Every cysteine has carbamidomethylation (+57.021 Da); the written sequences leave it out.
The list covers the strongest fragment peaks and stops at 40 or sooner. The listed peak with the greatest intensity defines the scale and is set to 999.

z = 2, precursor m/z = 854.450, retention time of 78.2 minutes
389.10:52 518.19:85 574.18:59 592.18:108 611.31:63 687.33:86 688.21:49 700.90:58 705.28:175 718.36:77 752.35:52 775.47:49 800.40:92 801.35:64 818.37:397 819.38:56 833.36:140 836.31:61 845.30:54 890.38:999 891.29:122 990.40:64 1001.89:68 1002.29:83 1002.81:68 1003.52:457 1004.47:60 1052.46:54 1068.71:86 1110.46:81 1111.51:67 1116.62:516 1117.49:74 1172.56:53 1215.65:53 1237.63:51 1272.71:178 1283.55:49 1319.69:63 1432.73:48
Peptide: SGYQGVLIGDSIEITR
Est. probability: 0.35
Other possibilities: SGYQGVLLGDSIEITR 0.30; SGYQGVLIGDSLEITR 0.30
The sequence fits with Ile and with Leu.
Fragment annotation (best match):
389.10 52 y3
518.19 85 y4
574.18 59 b6-H2O
592.18 108 b6
611.31 63 ?
687.33 86 b7-H2O
688.21 49 ?
700.90 58 y13²⁺
705.28 175 b7
718.36 77 y6
752.35 52 ?
775.47 49 ?
800.40 92 b8-H2O
801.35 64 ?
818.37 397 b8
819.38 56 b8 13C
833.36 140 y7
836.31 61 ?
845.30 54 prec-H2O²⁺
890.38 999 y8
891.29 122 y8 13C
990.40 64 b10
1001.89 68 ?
1002.29 83 ?
1002.81 68 ?
1003.52 457 y9
1004.47 60 y9 13C
1052.46 54 ?
1068.71 86 ?
1110.46 81 ?
1111.51 67 ?
1116.62 516 y10
1117.49 74 y10 13C
1172.56 53 b12-H2O
1215.65 53 y11
1237.63 51 ?
1272.71 178 y12
1283.55 49 ?
1319.69 63 b13
1432.73 48 b14

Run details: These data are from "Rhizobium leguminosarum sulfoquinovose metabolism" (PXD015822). Organism of origin: Rhizobium cf. leguminosarum. The study examines how Rhizobium leguminosarum metabolises sulfoquinovose by comparing whole-cell proteomes of cultures grown with and without sulfoquinovose. Five biological replicates per growth condition were analysed by label-free quantification. Sample details: material: whole cell lysate; treatment: sulfoquinovose. The protease here was trypsin. Acquired on LTQ Orbitrap Elite with CID. Fragment masses are of low resolution, good to about 0.5 m/z.